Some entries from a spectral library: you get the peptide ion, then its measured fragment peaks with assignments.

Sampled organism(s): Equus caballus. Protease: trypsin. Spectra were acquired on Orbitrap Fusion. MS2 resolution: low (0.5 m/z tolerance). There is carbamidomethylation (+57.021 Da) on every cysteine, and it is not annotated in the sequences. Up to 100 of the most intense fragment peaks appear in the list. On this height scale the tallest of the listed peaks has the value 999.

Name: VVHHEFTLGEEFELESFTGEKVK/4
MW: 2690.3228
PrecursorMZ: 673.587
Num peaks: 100
361.26 63
367.27 68
416.76 114
425.87 161 b7²⁺
428.11 49
443.18 50
448.27 73
468.37 51
469.38 56
473.46 172 b4
479.14 70
482.39 235 b8²⁺
501.20 59
511.03 82 b9²⁺
516.03 65
521.55 251
530.91 53
543.44 56
546.34 56
560.02 324
560.96 94
569.55 74
573.76 62
575.33 53
578.46 67
580.20 47
586.23 48
594.18 50
602.35 96 b5
609.08 76
611.78 83
613.37 95
615.01 260
619.45 76
620.30 50
624.16 60
627.33 80
628.39 108
637.36 236
638.36 74
639.68 92
640.77 136
642.21 58
644.35 183
646.11 90
646.97 606
647.66 204
649.34 72
653.16 175
655.39 871
656.30 271
657.41 145
658.50 48
659.58 74
661.70 196 y6
662.50 50 y6 isotope
664.62 271
666.57 132
703.81 89
707.54 168 y12²⁺
730.19 69
746.70 341
749.55 60 b6
751.87 52
763.17 49
769.43 92
771.82 142
777.75 113
781.45 131
785.38 78
786.11 59
787.07 54
788.21 60
793.22 77
798.79 49
802.67 65
803.44 69
815.25 56
819.40 47
822.35 52
825.53 183
826.29 131
830.16 55
831.93 453 y21³⁺
832.58 137 b7-H2O
835.47 92
836.57 218 y14²⁺
850.57 119 b7
853.85 168
854.84 67
855.91 68
859.14 80
860.29 133
865.14 999 y15²⁺ or y22³⁺
866.04 217
921.61 287 y16²⁺
922.43 95
963.12 61
972.19 216 y17²⁺
1041.69 157
Confidence: 99%

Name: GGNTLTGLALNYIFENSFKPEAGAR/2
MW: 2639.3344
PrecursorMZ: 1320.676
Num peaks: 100
374.21 71 y4
600.40 480 y6
881.52 93 b10-NH3
925.08 142
962.55 203 y9
995.57 133 b11-NH3
1008.65 67
1041.28 77
1052.90 78
1076.53 217 y10
1093.16 117
1099.67 174 y20²⁺
1112.71 152
1116.24 419
1117.06 170
1132.12 86
1133.87 70
1140.68 88
1143.66 74
1147.68 67
1160.15 137
1163.17 94
1172.41 90
1175.67 79 b12
1176.75 126
1179.08 67
1188.25 77
1191.48 73
1202.72 104
1204.64 78
1205.71 180 y11
1206.66 100
1210.86 87
1211.73 146
1221.83 129
1225.06 116
1229.38 65
1231.94 93
1237.06 181
1239.75 77
1253.71 132
1254.66 115
1256.63 150
1257.28 122
1259.71 550
1261.31 221
1263.82 104 y23²⁺
1266.62 113
1267.50 65
1268.48 65
1269.77 82
1270.90 153
1288.78 123 b13
1289.58 71
1303.54 91
1312.41 65
1333.40 108
1348.11 105
1352.66 323 y12
1353.69 161 y12 isotope
1367.75 68
1384.02 81
1392.02 123
1394.08 67
1394.98 999
1396.08 269
1397.07 100
1399.29 151
1401.30 162
1402.22 215
1405.01 113
1407.98 69
1410.91 67
1421.91 115
1423.46 74
1434.91 208
1437.41 66
1449.92 66
1465.87 146 y13
1466.78 91 y13 isotope
1467.72 111
1489.63 78
1503.46 81
1508.47 70
1509.09 82
1510.06 154
1525.33 97
1528.98 69
1530.93 96
1546.81 100 b15-H2O
1547.79 77
1599.44 76
1610.73 86
1628.77 117 y14
1742.81 157 y15
1743.81 99 y15 isotope
1855.87 215 y16
1856.95 183 y16 isotope
1926.94 165 y17
1928.00 137 y17 isotope
Confidence: 99%

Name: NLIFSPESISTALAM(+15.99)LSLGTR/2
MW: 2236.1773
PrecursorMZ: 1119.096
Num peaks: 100
341.18 143 b3
411.33 130
533.30 150 y5
555.38 118
557.96 145
585.21 101
594.38 105
595.65 92
598.35 90
613.29 88
618.26 125
629.15 92
634.40 92
639.21 113
646.43 124 y6
655.39 115 b6-NH3
670.45 111
671.34 98
675.18 109
687.41 88
688.31 92
716.39 114
728.41 108
729.23 94
730.20 153
756.04 94
757.73 141
761.45 186
793.45 210 y7
794.44 204
816.26 234
829.43 105
864.61 439 y8
865.68 185 y8 isotope
876.10 95
886.50 112
895.39 114
903.33 189
904.41 117
940.01 210
949.33 553 y18²⁺
973.88 102
977.58 643 y9
978.41 166 y9 isotope
983.43 204
984.57 146
987.58 100
988.85 155
989.73 162
996.98 159
998.49 122
1001.66 255 b9
1005.39 291
1007.57 105
1015.10 106
1035.06 216
1042.90 177
1048.63 292 y10
1049.51 169 y10 isotope
1051.18 144
1082.76 175
1083.50 278
1087.22 206
1087.99 417
1096.87 157
1099.42 154
1100.62 681
1101.53 999
1102.56 190
1136.48 151
1149.57 127 y11
1172.36 120
1182.12 109
1184.87 99
1188.81 142
1204.36 113
1208.75 224
1236.70 777 y12
1237.64 282 y12 isotope
1243.68 142 b12-NH3
1248.82 91
1260.64 194 b12
1268.07 122
1297.01 89
1333.01 114
1356.66 214 b13-NH3
1373.78 141 b13
1412.59 91
1444.73 168 b14
1445.78 156 b14 isotope
1591.97 98 b15
1662.84 501 y16
1663.88 627 y16 isotope
1664.85 115
1704.98 97 b16
1749.86 329 y17
1750.90 170 y17 isotope
1793.04 129
1897.96 162
1905.54 116
Confidence: 99%

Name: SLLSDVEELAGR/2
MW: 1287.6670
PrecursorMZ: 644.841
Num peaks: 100
230.27 45
232.15 55 y2
233.14 41
239.14 39
267.23 40
268.19 51
286.31 44 a3
287.13 79
303.17 84 y3
331.45 41
339.10 42
343.23 93
357.13 64
361.25 50
383.15 40 b4-H2O
391.06 49
401.21 88 b4
411.09 72
416.33 55 y4
417.20 49
425.38 40
429.19 73
430.41 59
437.11 52
454.39 44
455.36 64
456.25 39
457.47 78
483.18 54
487.97 49
498.31 157 b5-H2O
502.35 107
514.33 166
515.18 70
516.06 62
517.31 49
537.17 80
544.97 148 y10²⁺
558.80 48
562.24 37
567.33 60
570.37 71
572.85 67
576.67 92
577.88 65
578.61 75
581.87 62
584.28 129
585.67 110
586.85 55
587.56 82
590.97 870
592.09 181
594.56 88
597.63 70
598.82 140
599.97 57
608.53 155
609.47 52
612.60 42
615.34 103 b6
616.48 322
617.11 40
617.87 80
626.34 999
627.21 647
628.08 220
629.65 56
634.84 50
635.81 67
674.34 141 y6
677.36 63
689.40 40
692.97 115
702.49 86
706.38 37
724.34 59
730.60 123
734.46 82
738.56 268
746.45 43
761.61 39
773.52 79
777.36 61
850.59 72
855.61 54
858.88 110
873.44 65 b8
888.49 102 y8
889.17 38
975.43 106 y9
976.54 51 y9 isotope
986.53 82 b9
987.48 64 b9 isotope
1039.61 58 b10-H2O
1040.54 55
1057.58 139 b10
1058.65 63 b10 isotope
1088.52 61 y10
1089.61 58
Confidence: 99%

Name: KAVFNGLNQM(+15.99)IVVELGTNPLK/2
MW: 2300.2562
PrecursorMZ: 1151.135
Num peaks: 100
437.40 23
465.27 26
569.42 23
594.33 20
629.53 30 y6
677.30 36
728.48 18
742.57 55 y7
786.35 22
798.48 20
842.73 21
854.90 21
855.94 21
862.60 43
863.32 27
871.48 50 y8
874.76 19
890.37 25
891.65 24
904.48 26
914.75 47
915.55 30
919.17 65
933.87 22
938.55 55
939.36 87
940.35 25
948.98 24
950.09 24
955.30 24
956.09 40
962.06 19
965.02 47
968.93 21
970.58 50 y9
971.53 21 y9 isotope
987.04 55
1002.61 22
1006.46 62
1008.46 32
1038.06 68
1053.41 34
1056.34 21
1060.45 32
1069.76 90 y10
1073.98 38
1078.18 32
1084.58 18
1092.34 21
1094.55 22
1095.44 20
1098.43 19
1101.85 20
1105.20 25
1110.56 171
1111.19 70
1115.07 24
1118.53 109
1119.32 999 b10
1120.41 60 b10 isotope
1122.98 25
1129.13 28
1132.92 30
1142.33 73
1143.36 18
1161.48 19
1182.67 37 y11
1191.46 43
1197.53 22
1208.66 33
1232.76 28 b11
1235.22 18
1238.28 20
1244.57 26
1258.39 20
1265.54 33
1301.78 19
1312.39 26
1320.61 21
1331.69 52 b12
1362.82 92
1363.79 45
1430.60 39
1438.67 32
1439.63 38
1457.87 24 y13
1477.81 33
1508.02 21
1509.10 19
1542.75 21 b14-NH3
1559.92 27 b14
1571.92 73 y14
1572.66 26
1625.02 27
1669.89 30
1672.84 24 b15
1742.12 20
1836.21 23
1836.88 37
1944.94 19 b18
Confidence: 99%